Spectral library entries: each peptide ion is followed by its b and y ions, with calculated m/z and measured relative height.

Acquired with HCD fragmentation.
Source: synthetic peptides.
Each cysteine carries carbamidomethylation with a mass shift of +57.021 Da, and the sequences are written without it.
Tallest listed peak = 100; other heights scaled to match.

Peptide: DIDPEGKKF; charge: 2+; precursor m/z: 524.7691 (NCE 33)
166.086 20 [y1]
229.118 65 [b2]
294.181 13 [y2]
344.145 31 [b3]
353.200 87 [y6(2+)]
410.714 39 [y7(2+)]
422.276 3 [y3]
467.256 7 [y8(2+)]
479.298 18 [y4]
608.340 8 [y5]
705.393 100 [y6]
820.420 40 [y7]
883.452 2 [b8]

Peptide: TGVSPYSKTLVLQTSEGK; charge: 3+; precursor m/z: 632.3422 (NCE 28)
147.113 3 [y1]
159.076 25 [b2]
204.134 14 [y2]
258.145 29 [b3]
325.161 2 [y6(2+)]
333.177 5 [y3]
345.177 21 [b4]
381.703 7 [y7(2+)]
420.209 13 [y4]
431.237 2 [y8(2+)]
442.230 2 [b5]
461.237 6 [b9(2+)]
517.779 5 [b10(2+)]
521.257 29 [y5]
567.314 3 [b11(2+)]
602.351 2 [y11(2+)]
605.293 3 [b6]
645.867 7 [y12(2+)]
649.315 34 [y6]
727.398 13 [y13(2+)]
762.399 50 [y7]
775.925 97 [y14(2+)]
819.441 100 [y15(2+)]
861.468 31 [y8]
868.975 14 [y16(2+)]
897.486 13 [y17(2+)]
921.468 9 [b9]
974.552 10 [y9]
1034.552 15 [b10]
1075.599 12 [y10]
1133.620 10 [b11]
1203.694 3 [y11]
1246.704 2 [b12]
1290.726 5 [y12]

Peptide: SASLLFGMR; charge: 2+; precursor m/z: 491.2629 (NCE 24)
159.076 43 [b2]
175.119 7 [y1]
246.108 23 [b3]
306.159 3 [y2]
312.170 8 [y5(2+)]
359.193 14 [b4]
363.181 35 [y3]
412.228 6 [y7(2+)]
472.277 7 [b5]
510.249 100 [y4]
623.333 95 [y5]
736.417 27 [y6]
823.449 87 [y7]

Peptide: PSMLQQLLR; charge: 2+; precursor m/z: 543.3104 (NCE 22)
175.119 37 [y1]
185.092 61 [b2]
288.203 29 [y2]
316.133 39 [b3]
401.287 17 [y3]
429.217 37 [b4]
451.268 13 [y7(2+)]
494.784 7 [y8(2+)]
529.346 53 [y4]
557.275 19 [b5]
657.404 93 [y5]
685.334 8 [b6]
770.488 82 [y6]
798.418 17 [b7]
901.529 100 [y7]
911.502 29 [b8]
988.561 89 [y8]